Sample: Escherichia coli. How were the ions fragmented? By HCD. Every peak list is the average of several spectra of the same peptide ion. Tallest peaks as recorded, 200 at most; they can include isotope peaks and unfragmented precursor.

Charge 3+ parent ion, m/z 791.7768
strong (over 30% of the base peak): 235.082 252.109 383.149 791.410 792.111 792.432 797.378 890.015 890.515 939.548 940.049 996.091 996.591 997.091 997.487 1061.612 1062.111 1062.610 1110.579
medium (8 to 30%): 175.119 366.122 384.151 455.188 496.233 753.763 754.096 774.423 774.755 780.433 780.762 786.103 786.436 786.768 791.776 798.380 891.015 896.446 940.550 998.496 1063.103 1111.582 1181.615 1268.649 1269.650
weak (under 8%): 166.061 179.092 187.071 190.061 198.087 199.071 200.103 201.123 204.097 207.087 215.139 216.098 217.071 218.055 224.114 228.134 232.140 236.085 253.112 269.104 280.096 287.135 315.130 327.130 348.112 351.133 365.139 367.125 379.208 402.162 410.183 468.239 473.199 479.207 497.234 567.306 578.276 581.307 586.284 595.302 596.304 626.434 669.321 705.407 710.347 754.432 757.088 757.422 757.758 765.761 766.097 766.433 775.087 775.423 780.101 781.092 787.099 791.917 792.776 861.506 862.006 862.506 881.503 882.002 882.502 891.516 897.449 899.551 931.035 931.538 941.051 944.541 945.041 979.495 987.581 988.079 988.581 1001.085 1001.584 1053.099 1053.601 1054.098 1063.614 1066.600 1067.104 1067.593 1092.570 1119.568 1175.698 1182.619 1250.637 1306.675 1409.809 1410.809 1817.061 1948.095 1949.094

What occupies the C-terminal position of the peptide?
Arginine [R].

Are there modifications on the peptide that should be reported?
Yes, namely carbamidomethylation on C14.

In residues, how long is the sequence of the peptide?
Residues: 20.

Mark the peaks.
175.119 [y1], 626.434 [y5], 899.551 [y7], 1175.698 [y9], 1409.809 [y11], 705.407 [y11^2+], 861.506 [y14^2+], 890.015 [y15^2+], 939.548 [y16^2+], 996.091 [y17^2+], 1061.612 [y18^2+], 753.763 [y19^3+], 252.109 [b2], 383.149 [b3], 496.233 [b4], 595.302 [b5], 881.503 [y15-17^2+], 931.035 [y16-17^2+], 987.581 [y17-17^2+], 1053.099 [y18-17^2+], 235.082 [b2-17], 365.139 [b3-18], 366.122 [b3-17], 479.207 [b4-17], 578.276 [b5-17], 224.114 [a2], 468.239 [a4], 567.306 [a5], 786.103 [prec-17^3+], 791.776 [prec^3+], 269.104 [int HM], 236.085 [b2-17 13C], 253.112 [b2 13C], 367.125 [b3-17 13C], 384.151 [b3 13C], 497.234 [b4 13C], 596.304 [b5 13C], 754.096 [y19^3+ 13C], 754.432 [y19^3+ 13C2], 786.436 [prec-17^3+ 13C], 786.768 [prec-17^3+ 13C2], 787.099 [prec-17^3+ 13C3], 792.111 [prec^3+ 13C], 792.432 [prec^3+ 13C2], 792.776 [prec^3+ 13C3], 862.006 [y14^2+ 13C], 862.506 [y14^2+ 13C2], 882.002 [y15-17^2+ 13C], 882.502 [y15-17^2+ 13C2], 890.515 [y15^2+ 13C], 891.015 [y15^2+ 13C2], 891.516 [y15^2+ 13C3], 931.538 [y16-17^2+ 13C], 940.049 [y16^2+ 13C], 940.550 [y16^2+ 13C2], 941.051 [y16^2+ 13C3], 988.079 [y17-17^2+ 13C], 988.581 [y17-17^2+ 13C2], 996.591 [y17^2+ 13C], 997.091 [y17^2+ 13C2], 1053.601 [y18-17^2+ 13C], 1054.098 [y18-17^2+ 13C2], 1062.111 [y18^2+ 13C], 1062.610 [y18^2+ 13C2], 1063.103 [y18^2+ 13C3], 1410.809 [y11 13C]

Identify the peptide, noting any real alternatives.
1. NHMLVGGVRPHLYC[+57.0215]LPILKR: 0.99